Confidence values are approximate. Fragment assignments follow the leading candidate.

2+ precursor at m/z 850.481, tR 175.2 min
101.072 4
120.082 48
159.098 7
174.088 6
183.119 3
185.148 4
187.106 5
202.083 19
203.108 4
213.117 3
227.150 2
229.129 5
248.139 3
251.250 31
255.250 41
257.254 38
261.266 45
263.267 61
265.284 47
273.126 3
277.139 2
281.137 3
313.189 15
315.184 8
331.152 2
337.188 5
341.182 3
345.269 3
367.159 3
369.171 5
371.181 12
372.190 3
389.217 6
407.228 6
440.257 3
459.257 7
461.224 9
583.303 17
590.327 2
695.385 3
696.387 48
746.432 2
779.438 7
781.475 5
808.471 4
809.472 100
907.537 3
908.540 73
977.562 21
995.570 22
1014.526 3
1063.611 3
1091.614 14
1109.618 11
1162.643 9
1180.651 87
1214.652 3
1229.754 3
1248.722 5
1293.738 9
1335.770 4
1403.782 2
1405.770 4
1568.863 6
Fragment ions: y3 at 407.228, b2 at 583.303, b3 at 696.387, b4 at 809.472, b5 at 908.540, b6 at 995.570, b7 at 1109.618, b8 at 1180.651, b9 at 1293.738, b11 at 1568.863, y3-H2O at 389.217, b6-H2O at 977.562, b7-H2O at 1091.614, b8-H2O at 1162.643, b10-H2O at 1403.782, a4 at 781.475, int. SN-CO at 174.088, int. VS at 187.106, int. SN at 202.083, int. AIQ at 313.189, int. VSNA at 372.190, imm. Q at 101.072, imm. F at 120.082
Proposed peptide: [TMTpro]-YDLLVSNAIQFL
Est. probability: 99%
Formula: C74[13C]7H127N15[15N]2O22
Calculated mass: 1698.9517 Da
Share of listed intensity explained: 57%
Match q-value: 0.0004
Protein match: Exportin-2 (Cse1l, G3HES3)
Protein positions: 310-321
Neutral mass: 1698.947 Da
Termini: one end was not made by the enzyme

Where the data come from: The specimen is from Cricetulus griseus. The sample: run type: fraction series; strain: CHO-K1 GS; material: cells; extract: tryptic peptides, high pH reversed-phase fraction; fraction: fraction 4. Protein digestion was performed with trypsin. Note that the instrument was timsTOF Pro.